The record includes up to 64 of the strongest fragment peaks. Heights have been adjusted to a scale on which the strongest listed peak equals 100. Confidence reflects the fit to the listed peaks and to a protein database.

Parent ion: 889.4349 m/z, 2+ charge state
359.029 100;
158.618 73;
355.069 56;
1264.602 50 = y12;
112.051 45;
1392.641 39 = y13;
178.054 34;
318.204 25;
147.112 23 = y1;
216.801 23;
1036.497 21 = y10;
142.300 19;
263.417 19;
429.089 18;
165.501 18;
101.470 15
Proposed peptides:
1. AVSQQDLDTAATEMAVK - 90%
Mods: none | Molecular formula: C73H124N20O29S | Explained intensity: 23% | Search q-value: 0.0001 | Observed mass: 1776.855 Da | Residues the ladder does not order: A1-Q4, D6-L7, D8-V16

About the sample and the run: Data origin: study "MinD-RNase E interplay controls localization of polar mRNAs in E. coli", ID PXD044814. In terms of species, the sample is from Escherichia coli. Experimental condition: strain: chi1488 (minicell-producing); material: minicells (cell poles); extract: anti-GFP pull-down of MS2-GFP-bound RNA, on-bead tryptic digest. Proteolysis: trypsin. Mass spectrometer: Q Exactive Plus. Charge deconvolution was applied to those fragments whose charge was readable.